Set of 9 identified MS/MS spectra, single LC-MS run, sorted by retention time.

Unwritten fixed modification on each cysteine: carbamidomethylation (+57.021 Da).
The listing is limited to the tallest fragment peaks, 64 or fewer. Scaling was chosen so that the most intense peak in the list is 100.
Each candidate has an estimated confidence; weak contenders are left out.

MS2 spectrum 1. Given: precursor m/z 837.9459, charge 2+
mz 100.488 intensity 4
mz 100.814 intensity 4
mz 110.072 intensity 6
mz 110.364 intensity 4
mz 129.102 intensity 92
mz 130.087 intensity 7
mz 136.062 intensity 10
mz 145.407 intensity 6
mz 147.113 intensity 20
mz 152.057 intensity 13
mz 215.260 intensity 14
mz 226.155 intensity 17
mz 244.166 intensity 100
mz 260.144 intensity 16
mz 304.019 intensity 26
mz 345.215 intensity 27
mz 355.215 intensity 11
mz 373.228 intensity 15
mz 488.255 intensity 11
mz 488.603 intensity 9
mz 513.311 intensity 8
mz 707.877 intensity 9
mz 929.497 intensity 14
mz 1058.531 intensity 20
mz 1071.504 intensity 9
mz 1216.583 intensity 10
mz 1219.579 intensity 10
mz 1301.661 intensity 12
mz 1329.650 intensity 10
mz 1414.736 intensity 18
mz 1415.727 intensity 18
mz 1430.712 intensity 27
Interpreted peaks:
mz,ion
147.113,y1+
244.166,y2+
345.215,y3+
929.497,y8+
1058.531,y9+
1301.661,y11+
1414.736,y12+
707.877,y12++
260.144,b2+
373.228,b3+
488.255,b4+
1216.583,b10+
1430.712,b12+
129.102,y1-H2O+
130.087,y1-NH3+
226.155,y2-H2O+
355.215,b3-H2O+
Possible identities:
#1 MKLDKEVQDEITPK isolated at M+1 | 0.99

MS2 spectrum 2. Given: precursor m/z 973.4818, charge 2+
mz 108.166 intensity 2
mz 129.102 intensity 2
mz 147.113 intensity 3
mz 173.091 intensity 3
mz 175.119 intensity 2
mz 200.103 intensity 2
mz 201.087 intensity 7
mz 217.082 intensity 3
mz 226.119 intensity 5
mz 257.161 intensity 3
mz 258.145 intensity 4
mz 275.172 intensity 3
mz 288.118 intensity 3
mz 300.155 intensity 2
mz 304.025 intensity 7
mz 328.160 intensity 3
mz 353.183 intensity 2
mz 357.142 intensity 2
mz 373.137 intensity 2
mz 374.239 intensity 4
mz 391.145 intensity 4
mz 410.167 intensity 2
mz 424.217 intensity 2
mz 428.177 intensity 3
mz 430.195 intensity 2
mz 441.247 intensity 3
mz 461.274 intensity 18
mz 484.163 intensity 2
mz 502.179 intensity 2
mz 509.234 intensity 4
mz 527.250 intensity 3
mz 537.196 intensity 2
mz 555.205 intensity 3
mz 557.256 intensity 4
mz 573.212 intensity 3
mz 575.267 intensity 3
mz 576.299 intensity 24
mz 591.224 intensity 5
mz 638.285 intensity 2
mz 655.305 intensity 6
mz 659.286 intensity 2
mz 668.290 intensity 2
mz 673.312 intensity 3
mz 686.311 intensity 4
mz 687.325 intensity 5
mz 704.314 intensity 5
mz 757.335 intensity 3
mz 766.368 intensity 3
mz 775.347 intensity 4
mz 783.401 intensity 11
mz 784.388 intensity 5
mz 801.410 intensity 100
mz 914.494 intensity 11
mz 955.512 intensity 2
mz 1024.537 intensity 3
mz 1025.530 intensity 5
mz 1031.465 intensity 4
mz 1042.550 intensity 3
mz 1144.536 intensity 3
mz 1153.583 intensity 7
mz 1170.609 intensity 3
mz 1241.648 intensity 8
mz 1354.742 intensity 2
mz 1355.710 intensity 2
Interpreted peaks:
mz,ion
147.113,y1+
275.172,y2+
374.239,y3+
461.274,y4+
576.299,y5+
801.410,y7+
914.494,y8+
1042.550,y9+
1170.609,y10+
1241.648,y11+
1354.742,y12+
201.087,b2+
288.118,b3+
591.224,b6+
704.314,b7+
775.347,b8+
1031.465,b10+
129.102,y1-H2O+
257.161,y2-H2O+
258.145,y2-NH3+
687.325,y6-NH3+
783.401,y7-H2O+
784.388,y7-NH3+
1024.537,y9-H2O+
1025.530,y9-NH3+
1153.583,y10-NH3+
357.142,b4-H2O+
573.212,b6-H2O+
757.335,b8-H2O+
173.091,a2+
200.103,internal AQ
217.082,internal ES
226.119,internal PQ
300.155,internal DLA
328.160,internal AQQ
391.145,internal SSTD
428.177,internal PQN[+0.9840]S
430.195,internal QN[+0.9840]SV
441.247,internal LAQQ
527.250,internal PQN[+0.9840]SV
655.305,internal PQN[+0.9840]SVQ
Possible identities:
#1 AESSTDLAQQIPQN[+0.9840]SVQK isolated at M+1 | 0.90

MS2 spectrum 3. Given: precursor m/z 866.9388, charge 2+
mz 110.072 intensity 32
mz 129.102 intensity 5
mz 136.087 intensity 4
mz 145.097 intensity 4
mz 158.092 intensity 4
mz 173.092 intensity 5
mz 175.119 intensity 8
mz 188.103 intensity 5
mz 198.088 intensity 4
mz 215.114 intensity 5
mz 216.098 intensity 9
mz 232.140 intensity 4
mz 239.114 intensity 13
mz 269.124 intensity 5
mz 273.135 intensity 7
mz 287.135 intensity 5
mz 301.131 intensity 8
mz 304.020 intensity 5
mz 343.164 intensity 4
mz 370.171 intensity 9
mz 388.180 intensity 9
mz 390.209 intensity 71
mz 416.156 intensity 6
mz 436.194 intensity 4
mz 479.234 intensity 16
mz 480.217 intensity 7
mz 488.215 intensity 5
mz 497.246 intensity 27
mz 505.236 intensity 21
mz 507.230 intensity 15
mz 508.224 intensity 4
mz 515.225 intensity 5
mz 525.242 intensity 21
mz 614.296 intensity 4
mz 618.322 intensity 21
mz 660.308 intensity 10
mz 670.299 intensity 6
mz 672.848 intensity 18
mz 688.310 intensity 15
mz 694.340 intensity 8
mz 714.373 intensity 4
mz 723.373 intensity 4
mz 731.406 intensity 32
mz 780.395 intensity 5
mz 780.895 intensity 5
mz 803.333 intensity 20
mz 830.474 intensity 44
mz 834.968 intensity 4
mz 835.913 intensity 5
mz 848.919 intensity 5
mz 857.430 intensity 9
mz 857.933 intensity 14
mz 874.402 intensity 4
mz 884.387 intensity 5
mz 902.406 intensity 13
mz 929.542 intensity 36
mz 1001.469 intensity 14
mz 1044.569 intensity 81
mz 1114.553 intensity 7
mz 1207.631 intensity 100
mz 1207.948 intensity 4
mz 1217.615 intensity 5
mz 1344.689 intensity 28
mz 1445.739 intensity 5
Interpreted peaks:
mz,ion
175.119,y1+
232.140,y2+
390.209,y4+
505.236,y5+
618.322,y6+
731.406,y7+
830.474,y8+
929.542,y9+
1044.569,y10+
1207.631,y11+
1344.689,y12+
672.848,y12++
1445.739,y13+
723.373,y13++
780.395,y14++
173.092,b2+
287.135,b3+
388.180,b4+
525.242,b5+
688.310,b6+
803.333,b7+
902.406,b8+
1001.469,b9+
1114.553,b10+
158.092,y1-NH3+
215.114,y2-NH3+
488.215,y5-NH3+
714.373,y7-NH3+
269.124,b3-H2O+
370.171,b4-H2O+
507.230,b5-H2O+
670.299,b6-H2O+
884.387,b8-H2O+
145.097,a2+
497.246,a5+
660.308,a6+
874.402,a8+
857.430,precursor-H2O++
188.103,internal TN-CO
198.088,internal TN-H2O
216.098,internal TN
239.114,internal TH
273.135,internal HY-CO
301.131,internal HY
416.156,internal HYD
515.225,internal HYDV
110.072,immonium H
780.895,y14++ 13C
857.933,precursor-H2O++ 13C
Possible identities:
#1 ATNTHYDVVIIDSAGR isolated at M+1 | 0.99

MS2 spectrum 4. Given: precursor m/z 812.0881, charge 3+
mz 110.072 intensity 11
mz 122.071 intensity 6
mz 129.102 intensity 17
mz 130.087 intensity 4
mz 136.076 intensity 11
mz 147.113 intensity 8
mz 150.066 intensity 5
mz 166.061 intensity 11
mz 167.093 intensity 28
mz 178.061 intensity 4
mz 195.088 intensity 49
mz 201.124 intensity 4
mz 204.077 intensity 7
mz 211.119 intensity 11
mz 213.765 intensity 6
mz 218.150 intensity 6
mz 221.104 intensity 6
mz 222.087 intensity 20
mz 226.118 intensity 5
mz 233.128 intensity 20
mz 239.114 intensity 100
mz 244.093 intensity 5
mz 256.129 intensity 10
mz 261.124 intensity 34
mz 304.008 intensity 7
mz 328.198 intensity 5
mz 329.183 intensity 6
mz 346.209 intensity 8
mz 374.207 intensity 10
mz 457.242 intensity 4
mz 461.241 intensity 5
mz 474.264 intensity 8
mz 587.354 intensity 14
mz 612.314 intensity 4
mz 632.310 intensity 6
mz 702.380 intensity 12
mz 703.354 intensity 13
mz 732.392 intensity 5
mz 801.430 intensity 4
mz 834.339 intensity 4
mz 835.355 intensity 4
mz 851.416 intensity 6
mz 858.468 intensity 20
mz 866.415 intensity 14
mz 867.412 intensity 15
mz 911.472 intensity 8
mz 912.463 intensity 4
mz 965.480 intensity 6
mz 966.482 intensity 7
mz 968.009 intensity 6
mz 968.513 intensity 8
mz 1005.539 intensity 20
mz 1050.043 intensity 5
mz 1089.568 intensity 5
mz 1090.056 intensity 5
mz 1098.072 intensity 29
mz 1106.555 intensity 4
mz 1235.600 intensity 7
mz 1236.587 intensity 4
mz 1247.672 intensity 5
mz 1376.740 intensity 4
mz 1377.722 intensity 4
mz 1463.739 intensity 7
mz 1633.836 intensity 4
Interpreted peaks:
mz,ion
147.113,y1+
218.150,y2+
346.209,y3+
474.264,y4+
587.354,y5+
702.380,y6+
858.468,y8+
1005.539,y9+
1247.672,y11+
1463.739,y13+
1633.836,y15+
911.472,y17++
968.009,y18++
1098.072,y20++
239.114,b2+
612.314,b5+
129.102,y1-H2O+
130.087,y1-NH3+
201.124,y2-NH3+
328.198,y3-H2O+
329.183,y3-NH3+
457.242,y4-NH3+
1089.568,y20-NH3++
221.104,b2-H2O+
211.119,a2+
233.128,internal PY-CO
244.093,internal EN
261.124,internal PY
374.207,internal PYI
461.241,internal PYIS
110.072,immonium H
136.076,immonium Y
968.513,y18++ 13C
Possible identities:
#1 THPYISTGLSENKFGVDIQQAK isolated at M+1 | 0.99

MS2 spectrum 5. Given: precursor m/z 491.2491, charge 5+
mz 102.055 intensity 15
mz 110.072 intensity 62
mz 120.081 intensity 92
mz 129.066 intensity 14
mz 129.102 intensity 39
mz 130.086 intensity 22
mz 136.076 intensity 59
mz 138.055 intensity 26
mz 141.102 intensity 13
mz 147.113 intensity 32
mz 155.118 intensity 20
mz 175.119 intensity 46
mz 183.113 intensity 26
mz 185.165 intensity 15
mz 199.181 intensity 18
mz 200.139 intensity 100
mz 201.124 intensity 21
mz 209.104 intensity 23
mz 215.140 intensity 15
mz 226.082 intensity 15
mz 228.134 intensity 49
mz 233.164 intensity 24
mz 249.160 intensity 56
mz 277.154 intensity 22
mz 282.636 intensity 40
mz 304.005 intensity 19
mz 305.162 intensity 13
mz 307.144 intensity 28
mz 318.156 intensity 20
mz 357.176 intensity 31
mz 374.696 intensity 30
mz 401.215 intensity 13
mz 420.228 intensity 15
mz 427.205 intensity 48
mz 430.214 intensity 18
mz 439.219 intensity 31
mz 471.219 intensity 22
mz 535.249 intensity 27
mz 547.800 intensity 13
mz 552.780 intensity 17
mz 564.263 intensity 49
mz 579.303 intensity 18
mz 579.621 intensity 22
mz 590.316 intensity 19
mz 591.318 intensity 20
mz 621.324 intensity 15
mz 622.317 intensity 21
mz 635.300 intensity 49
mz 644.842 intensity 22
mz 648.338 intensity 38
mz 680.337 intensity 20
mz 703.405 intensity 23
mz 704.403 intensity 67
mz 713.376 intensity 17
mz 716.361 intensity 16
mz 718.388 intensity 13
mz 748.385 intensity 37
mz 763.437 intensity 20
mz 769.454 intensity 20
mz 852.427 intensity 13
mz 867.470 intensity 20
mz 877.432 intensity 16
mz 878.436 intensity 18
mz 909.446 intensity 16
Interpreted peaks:
mz,ion
175.119,y1+
427.205,y3+
564.263,y4+
282.636,y4++
635.300,y5+
318.156,y5++
748.385,y6+
374.696,y6++
877.432,y7+
439.219,y7++
552.780,y9++
644.842,y11++
713.376,y12++
228.134,b2+
357.176,b3+
471.219,b4+
852.427,b15++
430.214,y7-H2O++
680.337,b6-H2O+
200.139,a2+
209.104,internal AH
102.055,immonium E
110.072,immonium H
878.436,y7+ 13C
Possible identities:
#1 NIENLNQEAHAINLEIAHHDR isolated at M+1 | 0.98

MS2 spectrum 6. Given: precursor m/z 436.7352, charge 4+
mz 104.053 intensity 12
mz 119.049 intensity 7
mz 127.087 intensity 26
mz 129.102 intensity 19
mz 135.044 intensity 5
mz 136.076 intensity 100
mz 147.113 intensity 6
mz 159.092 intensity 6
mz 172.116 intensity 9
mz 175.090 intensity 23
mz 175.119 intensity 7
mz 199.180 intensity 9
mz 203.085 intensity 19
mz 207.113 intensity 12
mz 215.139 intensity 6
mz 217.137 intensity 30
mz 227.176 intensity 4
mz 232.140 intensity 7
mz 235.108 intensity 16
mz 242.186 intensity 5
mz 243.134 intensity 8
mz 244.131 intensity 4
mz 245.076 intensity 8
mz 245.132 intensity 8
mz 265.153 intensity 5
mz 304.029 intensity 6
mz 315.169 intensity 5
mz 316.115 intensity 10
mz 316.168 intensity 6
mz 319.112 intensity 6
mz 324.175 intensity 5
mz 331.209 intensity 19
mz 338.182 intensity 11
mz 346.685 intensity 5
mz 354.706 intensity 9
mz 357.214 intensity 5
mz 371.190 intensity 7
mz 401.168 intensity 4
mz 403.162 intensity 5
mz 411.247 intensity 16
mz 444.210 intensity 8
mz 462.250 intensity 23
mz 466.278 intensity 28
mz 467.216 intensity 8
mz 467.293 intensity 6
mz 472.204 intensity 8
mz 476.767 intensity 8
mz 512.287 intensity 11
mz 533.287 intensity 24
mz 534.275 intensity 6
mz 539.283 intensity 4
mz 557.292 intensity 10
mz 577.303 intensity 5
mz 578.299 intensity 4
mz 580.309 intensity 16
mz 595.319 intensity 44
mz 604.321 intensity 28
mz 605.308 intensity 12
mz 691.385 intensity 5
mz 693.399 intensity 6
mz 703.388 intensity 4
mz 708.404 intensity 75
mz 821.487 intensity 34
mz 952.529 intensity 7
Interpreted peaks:
mz,ion
147.113,y1+
466.278,y3+
595.319,y4+
708.404,y5+
354.706,y5++
821.487,y6+
411.247,y6++
952.529,y7+
476.767,y7++
512.287,y8++
242.186,b2+
357.214,b3+
557.292,b5+
129.102,y1-H2O+
577.303,y4-H2O+
578.299,y4-NH3+
539.283,b5-H2O+
175.090,internal AM-CO
199.180,internal IL-CO
203.085,internal AM
207.113,internal AY-CO
215.139,internal LE-CO
217.137,internal MI-CO
227.176,internal IL
235.108,internal AY
243.134,internal LE
244.131,internal KD
245.076,internal DE
245.132,internal MI
316.115,internal DEA
316.168,internal AMI
444.210,internal KDEA
104.053,immonium M
136.076,immonium Y
Possible identities:
#1 LKDEAYAMILEYRK isolated at M+1 | 0.99

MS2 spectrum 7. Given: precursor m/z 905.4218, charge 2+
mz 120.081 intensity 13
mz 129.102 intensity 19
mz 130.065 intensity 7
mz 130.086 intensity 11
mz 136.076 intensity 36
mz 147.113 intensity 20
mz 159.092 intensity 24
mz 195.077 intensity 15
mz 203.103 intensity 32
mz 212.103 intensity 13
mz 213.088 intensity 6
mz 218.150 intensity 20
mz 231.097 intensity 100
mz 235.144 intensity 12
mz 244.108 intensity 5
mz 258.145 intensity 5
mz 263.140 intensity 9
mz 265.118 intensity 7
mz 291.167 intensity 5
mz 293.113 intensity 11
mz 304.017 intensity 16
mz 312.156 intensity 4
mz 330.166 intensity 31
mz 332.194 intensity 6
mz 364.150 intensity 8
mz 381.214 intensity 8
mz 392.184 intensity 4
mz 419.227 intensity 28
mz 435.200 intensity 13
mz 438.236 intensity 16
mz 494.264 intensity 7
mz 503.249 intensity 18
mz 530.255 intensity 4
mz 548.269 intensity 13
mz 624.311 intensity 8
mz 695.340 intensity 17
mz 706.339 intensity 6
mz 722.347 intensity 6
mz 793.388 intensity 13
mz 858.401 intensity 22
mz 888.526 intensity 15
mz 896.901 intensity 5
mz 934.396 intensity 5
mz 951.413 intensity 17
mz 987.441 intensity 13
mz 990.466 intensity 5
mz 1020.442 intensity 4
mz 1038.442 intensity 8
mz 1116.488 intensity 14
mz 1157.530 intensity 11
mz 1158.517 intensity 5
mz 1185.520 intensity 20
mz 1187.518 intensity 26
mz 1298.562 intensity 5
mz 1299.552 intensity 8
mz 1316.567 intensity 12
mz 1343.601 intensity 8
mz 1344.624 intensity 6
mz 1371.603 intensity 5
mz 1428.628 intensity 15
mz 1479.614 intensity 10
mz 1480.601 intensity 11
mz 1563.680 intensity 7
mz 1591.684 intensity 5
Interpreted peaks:
mz,ion
147.113,y1+
218.150,y2+
381.214,y3+
438.236,y4+
624.311,y5+
435.200,b3+
722.347,b6+
951.413,b8+
1038.442,b9+
1185.520,b10+
1371.603,b11+
1428.628,b12+
1591.684,b13+
129.102,y1-H2O+
130.086,y1-NH3+
934.396,b8-NH3+
1020.442,b9-H2O+
1157.530,a10+
1343.601,a11+
1563.680,a13+
120.081,immonium F
136.076,immonium Y
159.092,immonium W
Possible identities:
#1 RYDSSLNDSFWGYAK isolated at M+1 | 0.99

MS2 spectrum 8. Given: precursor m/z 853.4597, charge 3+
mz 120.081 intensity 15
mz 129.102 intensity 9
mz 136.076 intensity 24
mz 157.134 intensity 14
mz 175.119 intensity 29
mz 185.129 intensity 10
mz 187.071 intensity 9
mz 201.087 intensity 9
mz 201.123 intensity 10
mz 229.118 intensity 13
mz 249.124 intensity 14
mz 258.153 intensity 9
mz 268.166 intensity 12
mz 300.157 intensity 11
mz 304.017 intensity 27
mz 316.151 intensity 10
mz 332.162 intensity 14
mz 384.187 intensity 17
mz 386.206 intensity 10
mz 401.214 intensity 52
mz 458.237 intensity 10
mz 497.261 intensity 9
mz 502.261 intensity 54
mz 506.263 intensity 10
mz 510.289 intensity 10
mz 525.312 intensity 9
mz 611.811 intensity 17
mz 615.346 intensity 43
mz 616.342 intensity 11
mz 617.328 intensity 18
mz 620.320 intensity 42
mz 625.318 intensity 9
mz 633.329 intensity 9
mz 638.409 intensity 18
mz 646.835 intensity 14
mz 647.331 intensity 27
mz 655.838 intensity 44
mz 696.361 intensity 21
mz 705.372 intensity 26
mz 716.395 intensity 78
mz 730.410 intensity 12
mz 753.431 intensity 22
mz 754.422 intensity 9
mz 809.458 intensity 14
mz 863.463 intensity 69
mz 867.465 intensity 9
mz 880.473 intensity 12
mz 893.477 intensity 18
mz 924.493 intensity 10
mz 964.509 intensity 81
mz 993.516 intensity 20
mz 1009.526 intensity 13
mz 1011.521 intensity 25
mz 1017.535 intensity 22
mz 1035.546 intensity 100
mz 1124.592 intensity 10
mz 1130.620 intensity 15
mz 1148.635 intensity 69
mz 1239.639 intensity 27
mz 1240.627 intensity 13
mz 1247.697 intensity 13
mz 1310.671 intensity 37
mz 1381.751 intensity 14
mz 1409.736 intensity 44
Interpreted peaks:
mz,ion
175.119,y1+
401.214,y3+
502.261,y4+
615.346,y5+
716.395,y6+
863.463,y7+
964.509,y8+
1035.546,y9+
1148.635,y10+
1247.697,y11+
258.153,b2+
525.312,b5+
753.431,b7+
867.465,b8+
924.493,b9+
1011.521,b10+
506.263,b10++
1239.639,b12+
620.320,b12++
1310.671,b13+
655.838,b13++
1409.736,b14+
705.372,b14++
384.187,y3-NH3+
1017.535,y9-H2O+
1130.620,y10-H2O+
993.516,b10-H2O+
497.261,b10-H2O++
611.811,b12-NH3++
646.835,b13-H2O++
647.331,b13-NH3++
696.361,b14-H2O++
1381.751,a14+
157.134,internal IA-CO
185.129,internal IA
187.071,internal DA
201.123,internal SI
229.118,internal LD
249.124,internal TF
268.166,internal GPL
300.157,internal IDA
316.151,internal SID
120.081,immonium F
Possible identities:
#1 TRGPLLDNGSIDAVIATFTITPER isolated at M+1 | 0.99

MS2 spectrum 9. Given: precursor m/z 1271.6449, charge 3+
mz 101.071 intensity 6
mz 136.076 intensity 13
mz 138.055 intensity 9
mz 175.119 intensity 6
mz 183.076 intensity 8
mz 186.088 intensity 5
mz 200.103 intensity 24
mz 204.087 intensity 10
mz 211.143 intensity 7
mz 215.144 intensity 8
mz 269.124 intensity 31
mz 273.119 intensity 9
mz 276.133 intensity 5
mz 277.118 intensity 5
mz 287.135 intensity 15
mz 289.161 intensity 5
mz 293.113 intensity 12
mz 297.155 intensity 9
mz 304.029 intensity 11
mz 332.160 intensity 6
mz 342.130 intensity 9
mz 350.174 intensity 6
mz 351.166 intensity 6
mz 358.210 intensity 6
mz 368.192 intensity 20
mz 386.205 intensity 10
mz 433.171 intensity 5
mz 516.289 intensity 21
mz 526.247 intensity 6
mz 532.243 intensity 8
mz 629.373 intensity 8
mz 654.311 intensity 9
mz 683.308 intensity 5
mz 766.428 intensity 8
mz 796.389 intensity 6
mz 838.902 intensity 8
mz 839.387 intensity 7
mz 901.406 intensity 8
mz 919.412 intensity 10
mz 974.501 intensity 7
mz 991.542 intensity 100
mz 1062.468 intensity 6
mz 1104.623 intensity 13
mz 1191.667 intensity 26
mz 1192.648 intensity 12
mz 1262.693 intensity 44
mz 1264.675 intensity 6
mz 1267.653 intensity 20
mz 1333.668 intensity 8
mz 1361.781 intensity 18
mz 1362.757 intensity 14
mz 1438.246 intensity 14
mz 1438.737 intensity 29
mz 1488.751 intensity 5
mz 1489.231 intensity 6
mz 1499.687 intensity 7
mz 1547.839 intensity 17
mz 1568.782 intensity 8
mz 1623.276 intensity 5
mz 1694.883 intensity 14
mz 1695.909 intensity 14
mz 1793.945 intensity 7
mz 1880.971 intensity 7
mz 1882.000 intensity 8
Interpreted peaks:
mz,ion
175.119,y1+
289.161,y2+
516.289,y4+
629.373,y5+
766.428,y6+
991.542,y8+
1104.623,y9+
1191.667,y10+
1262.693,y11+
1361.781,y12+
1547.839,y13+
1694.883,y14+
1267.653,y22++
1438.246,y25++
1488.751,y26++
200.103,b2+
287.135,b3+
386.205,b4+
974.501,y8-NH3+
183.076,b2-NH3+
269.124,b3-H2O+
368.192,b4-H2O+
532.243,b5-NH3+
919.412,b9-H2O+
358.210,a4+
211.143,internal PL
293.113,internal YE
342.130,internal PED
526.247,internal PEDIA
654.311,internal PEDIAQ
683.308,internal PLMPED
101.071,immonium Q
136.076,immonium Y
1438.737,y25++ 13C
Possible identities:
#1 AQSVYEGTTPLMPEDIAQSVFWVASLPQHININR isolated at M+1 | 0.99

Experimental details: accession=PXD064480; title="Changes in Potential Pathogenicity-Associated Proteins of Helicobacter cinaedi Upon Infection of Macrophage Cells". The sample is from Helicobacter cinaedi CCUG 18818 = ATCC BAA-847. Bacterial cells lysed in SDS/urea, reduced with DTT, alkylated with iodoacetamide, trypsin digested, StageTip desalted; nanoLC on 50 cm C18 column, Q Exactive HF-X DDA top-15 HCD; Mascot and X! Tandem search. Conditions of this sample: strain: ATCC BAA-847. Enzyme: trypsin.